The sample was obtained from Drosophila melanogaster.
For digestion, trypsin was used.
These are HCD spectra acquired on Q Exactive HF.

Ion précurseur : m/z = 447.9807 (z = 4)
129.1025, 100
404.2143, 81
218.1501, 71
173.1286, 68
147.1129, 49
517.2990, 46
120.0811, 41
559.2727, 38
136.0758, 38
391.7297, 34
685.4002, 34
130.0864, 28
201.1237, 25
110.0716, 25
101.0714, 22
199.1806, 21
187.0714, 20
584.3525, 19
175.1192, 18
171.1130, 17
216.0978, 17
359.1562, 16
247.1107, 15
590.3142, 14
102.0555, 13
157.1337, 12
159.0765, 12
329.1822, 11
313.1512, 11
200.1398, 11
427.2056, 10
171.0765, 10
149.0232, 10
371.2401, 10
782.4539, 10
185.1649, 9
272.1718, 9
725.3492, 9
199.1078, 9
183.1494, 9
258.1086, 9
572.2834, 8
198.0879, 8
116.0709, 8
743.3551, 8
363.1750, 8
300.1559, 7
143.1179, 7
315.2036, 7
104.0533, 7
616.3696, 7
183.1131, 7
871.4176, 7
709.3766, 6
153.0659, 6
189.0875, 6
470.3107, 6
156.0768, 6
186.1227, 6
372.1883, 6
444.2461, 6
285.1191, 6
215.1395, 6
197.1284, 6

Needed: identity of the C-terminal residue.
It is lysine (K).

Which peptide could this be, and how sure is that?
- SLKDDPSQSTNVLGEAK, 0.99

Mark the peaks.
{"imm Q": 101.0714, "imm E": 102.0555, "y1-H2O": 129.1025, "y1-NH3": 130.0864, "int LG-CO": 143.1179, "y1": 147.1129, "int GE-CO": 159.0765, "int ST-H2O": 171.0765, "int LG": 171.1130, "a2": 173.1286, "b2-H2O": 183.1131, "int GE": 187.0714, "int ST": 189.0875, "int SQ-H2O": 198.0879, "y2-H2O": 200.1398, "b2": 201.1237, "int SQ": 216.0978, "y2": 218.1501, "int GEA": 258.1086, "int LGE": 300.1559, "int PSQ": 313.1512, "y3-H2O": 329.1822, "int KDD": 359.1562, "b7-H2O++": 363.1750, "y4": 404.2143, "b8-H2O++": 427.2056, "b4": 444.2461, "y5": 517.2990, "b5": 559.2727, "y6": 616.3696, "b7-H2O": 725.3492, "b7": 743.3551, "b8": 871.4176}

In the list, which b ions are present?
b2, b4, b5, b7 and b8.

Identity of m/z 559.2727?
m/z 559.2727 is identified as b5, representing the first 5 residues (SLKDD), charge 1+.

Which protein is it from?
Immunoglobulin G-binding protein A (spa, P38507, Staphylococcus aureus), residues 128 to 144.

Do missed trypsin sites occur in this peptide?
Yes, 1: after K3.